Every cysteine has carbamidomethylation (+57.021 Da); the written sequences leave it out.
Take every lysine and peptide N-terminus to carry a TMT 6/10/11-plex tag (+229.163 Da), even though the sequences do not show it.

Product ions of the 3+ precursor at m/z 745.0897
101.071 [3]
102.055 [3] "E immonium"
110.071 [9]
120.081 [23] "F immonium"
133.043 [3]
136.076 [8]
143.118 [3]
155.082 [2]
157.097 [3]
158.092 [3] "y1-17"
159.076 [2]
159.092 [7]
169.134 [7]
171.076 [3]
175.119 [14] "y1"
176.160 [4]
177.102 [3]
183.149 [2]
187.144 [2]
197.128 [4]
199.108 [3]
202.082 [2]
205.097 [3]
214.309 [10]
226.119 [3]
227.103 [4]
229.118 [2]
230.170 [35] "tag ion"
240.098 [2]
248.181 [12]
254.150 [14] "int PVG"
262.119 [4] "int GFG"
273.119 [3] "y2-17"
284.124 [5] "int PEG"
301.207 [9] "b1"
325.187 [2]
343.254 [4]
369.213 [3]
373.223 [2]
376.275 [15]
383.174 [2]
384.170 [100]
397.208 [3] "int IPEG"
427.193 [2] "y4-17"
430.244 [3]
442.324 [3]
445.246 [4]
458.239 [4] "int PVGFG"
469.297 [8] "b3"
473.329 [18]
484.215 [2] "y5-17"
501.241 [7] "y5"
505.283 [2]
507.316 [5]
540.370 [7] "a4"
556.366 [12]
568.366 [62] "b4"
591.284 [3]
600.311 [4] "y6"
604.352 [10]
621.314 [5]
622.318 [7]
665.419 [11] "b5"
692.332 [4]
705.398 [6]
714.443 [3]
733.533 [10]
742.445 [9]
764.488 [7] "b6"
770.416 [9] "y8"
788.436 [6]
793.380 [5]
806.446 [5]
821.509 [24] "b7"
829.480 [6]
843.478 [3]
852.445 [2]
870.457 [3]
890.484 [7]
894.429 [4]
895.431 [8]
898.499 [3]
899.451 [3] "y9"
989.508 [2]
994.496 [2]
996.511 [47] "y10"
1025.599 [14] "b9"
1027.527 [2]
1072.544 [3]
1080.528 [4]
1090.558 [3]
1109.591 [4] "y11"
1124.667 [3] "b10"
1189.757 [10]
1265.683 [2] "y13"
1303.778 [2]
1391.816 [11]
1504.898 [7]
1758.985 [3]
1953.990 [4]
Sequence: APAVPVGFGVIPEGLVGPGDR
Posterior probability: 0.99
Modifications: only the fixed ones; Theoretical neutral mass: 2232.2469 Da; Mass error: +0.1 ppm; Share of listed intensity explained: 43%; Bond coverage: 15 of 20; Taxon: Homo sapiens; Measured neutral mass: 2232.247 Da; Stretches of unproven order: P2-A3, G14-L15, G17-D20

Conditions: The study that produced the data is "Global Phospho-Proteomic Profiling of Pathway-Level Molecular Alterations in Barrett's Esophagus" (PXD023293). Taxonomy: Homo sapiens. Recorded for this sample: material: esophageal biopsy; multiplexed: Barrett's esophagus, paired adjacent normal and non-Barrett's control biopsies. For digestion, trypsin was used. Acquisition instrument: Q Exactive HF-X. Fragments with a clear isotope pattern were recalculated as singly charged ions.